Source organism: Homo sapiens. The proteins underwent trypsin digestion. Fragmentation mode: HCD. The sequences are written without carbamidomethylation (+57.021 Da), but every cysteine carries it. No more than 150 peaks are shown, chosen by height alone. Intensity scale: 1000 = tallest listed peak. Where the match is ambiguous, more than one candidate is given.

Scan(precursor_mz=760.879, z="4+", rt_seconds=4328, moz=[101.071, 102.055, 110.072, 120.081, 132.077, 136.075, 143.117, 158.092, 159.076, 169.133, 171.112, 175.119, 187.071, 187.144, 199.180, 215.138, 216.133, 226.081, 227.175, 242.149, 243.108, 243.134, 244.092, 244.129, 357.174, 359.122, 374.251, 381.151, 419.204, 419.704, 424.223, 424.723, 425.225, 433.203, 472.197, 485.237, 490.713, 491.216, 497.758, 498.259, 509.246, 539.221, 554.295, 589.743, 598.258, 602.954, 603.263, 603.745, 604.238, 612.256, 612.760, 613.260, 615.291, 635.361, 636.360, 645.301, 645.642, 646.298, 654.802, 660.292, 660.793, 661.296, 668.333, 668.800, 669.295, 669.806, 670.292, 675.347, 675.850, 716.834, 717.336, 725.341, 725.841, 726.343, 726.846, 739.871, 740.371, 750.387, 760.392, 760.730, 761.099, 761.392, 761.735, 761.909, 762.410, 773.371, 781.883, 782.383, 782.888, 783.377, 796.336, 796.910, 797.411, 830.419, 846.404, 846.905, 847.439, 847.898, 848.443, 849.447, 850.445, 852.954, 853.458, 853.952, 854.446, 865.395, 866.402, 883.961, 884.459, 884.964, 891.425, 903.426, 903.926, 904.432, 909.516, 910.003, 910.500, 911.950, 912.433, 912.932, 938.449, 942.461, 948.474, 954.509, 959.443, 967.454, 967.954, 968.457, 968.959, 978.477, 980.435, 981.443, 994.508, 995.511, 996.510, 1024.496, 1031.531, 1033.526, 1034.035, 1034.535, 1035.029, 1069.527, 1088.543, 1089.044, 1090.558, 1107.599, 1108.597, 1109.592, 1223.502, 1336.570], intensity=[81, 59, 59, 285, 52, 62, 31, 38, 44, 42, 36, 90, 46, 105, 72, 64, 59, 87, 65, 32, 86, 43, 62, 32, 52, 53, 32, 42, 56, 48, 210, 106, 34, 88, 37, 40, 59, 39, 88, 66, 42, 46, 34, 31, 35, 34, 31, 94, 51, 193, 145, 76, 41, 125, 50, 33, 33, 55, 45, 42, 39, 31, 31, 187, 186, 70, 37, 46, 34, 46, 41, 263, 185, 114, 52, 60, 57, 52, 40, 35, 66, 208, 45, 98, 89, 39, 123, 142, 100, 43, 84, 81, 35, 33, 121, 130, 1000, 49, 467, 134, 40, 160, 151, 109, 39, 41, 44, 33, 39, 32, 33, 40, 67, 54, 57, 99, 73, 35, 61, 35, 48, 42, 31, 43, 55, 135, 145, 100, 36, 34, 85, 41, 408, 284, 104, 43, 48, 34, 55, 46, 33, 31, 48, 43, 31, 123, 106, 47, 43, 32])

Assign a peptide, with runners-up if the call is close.
  DAGHKCPVDNEILLENQLFPDNFAKR (very high, 99%)

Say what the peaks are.
y1	175.119
y3	374.251
y5	635.361
y6	750.387
y7	847.439
y7^2+	424.223
y8	994.508
y8^2+	497.758
y9	1107.599
y9^2+	554.295
y11^2+	675.347
y12^2+	739.871
y14^2+	852.954
y18^2+	1088.543
b2	187.071
b3	244.092
b4	381.151
b5	509.246
b8	865.395
b8^2+	433.203
b9^2+	490.713
b11	1223.502
b11^2+	612.256
b12^2+	668.800
b13^2+	725.341
b14^2+	781.883
b15^2+	846.404
b16^2+	903.426
b17^2+	967.454
b17^3+	645.301
y1-NH3	158.092
y7-NH3	830.419
y9-NH3	1090.558
b3-H2O	226.081
b10-NH3^2+	539.221
b11-NH3^2+	603.745
b12-NH3^2+	660.292
b13-NH3^2+	716.834
b14-NH3^2+	773.371
a2	159.076
int(IL-CO)	199.180
int(EI-CO)	215.138
int(IL)	227.175
int(QL)	242.149
int(NQ)	243.108
int(EI)	243.134
int(NEI)	357.174
int(LENQ)	485.237
immonium Q	101.071
immonium E	102.055
immonium H	110.072
immonium F	120.081
y7^2+ isotope	424.723
y7^2+ 2nd isotope	425.225
b9^2+ isotope	491.216
y8^2+ isotope	498.259
b11^2+ isotope	612.760
b11^2+ 2nd isotope	613.260
y5 isotope	636.360
b17^3+ isotope	645.642
b12-NH3^2+ isotope	660.793
b12-NH3^2+ 2nd isotope	661.296
b12^2+ isotope	669.295
y11^2+ isotope	675.850
b13-NH3^2+ isotope	717.336
b13^2+ isotope	725.841
b13^2+ 2nd isotope	726.343
b13^2+ 3rd isotope	726.846
y12^2+ isotope	740.371
b14^2+ isotope	782.383
b14^2+ 2nd isotope	782.888
b15^2+ isotope	846.905
y7 isotope	848.443
y7 2nd isotope	849.447
y7 3rd isotope	850.445
y14^2+ isotope	853.458
y14^2+ 2nd isotope	853.952
b8 isotope	866.402
b16^2+ isotope	903.926
b16^2+ 2nd isotope	904.432
b17^2+ isotope	967.954
b17^2+ 2nd isotope	968.457
b17^2+ 3rd isotope	968.959
y8 isotope	995.511
y8 2nd isotope	996.510
y18^2+ isotope	1089.044
y9 isotope	1108.597
y9 2nd isotope	1109.592

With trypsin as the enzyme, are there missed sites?
2: after K5 and K25.